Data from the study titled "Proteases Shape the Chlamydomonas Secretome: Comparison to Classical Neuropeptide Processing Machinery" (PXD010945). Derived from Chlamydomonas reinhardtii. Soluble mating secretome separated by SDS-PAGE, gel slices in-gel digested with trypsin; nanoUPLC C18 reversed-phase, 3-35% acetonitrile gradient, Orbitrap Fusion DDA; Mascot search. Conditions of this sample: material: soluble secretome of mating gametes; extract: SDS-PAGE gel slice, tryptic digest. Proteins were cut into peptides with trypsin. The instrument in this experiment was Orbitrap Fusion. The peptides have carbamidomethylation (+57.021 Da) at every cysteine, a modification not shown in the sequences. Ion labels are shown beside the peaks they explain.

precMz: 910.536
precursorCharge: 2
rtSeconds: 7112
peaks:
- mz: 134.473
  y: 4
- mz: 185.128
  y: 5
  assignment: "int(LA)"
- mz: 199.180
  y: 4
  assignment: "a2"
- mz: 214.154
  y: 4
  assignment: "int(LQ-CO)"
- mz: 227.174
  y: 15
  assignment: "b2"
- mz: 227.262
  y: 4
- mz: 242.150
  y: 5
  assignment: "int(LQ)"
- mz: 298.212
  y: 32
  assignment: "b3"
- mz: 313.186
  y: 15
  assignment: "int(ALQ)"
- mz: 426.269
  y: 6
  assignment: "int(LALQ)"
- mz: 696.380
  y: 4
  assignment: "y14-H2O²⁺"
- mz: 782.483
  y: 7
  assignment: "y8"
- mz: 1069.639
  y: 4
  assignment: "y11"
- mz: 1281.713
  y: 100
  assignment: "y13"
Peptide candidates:
- LLALQPDSTVVAVAIGPR (0.90)
PTMs: none | Share of listed intensity explained: 96% | Protein: tRNA (guanine-N(7)-)-methyltransferase non-catalytic subunit (CHLRE_08g374800v5, A0A2K3DHL4) | Organism: Chlamydomonas reinhardtii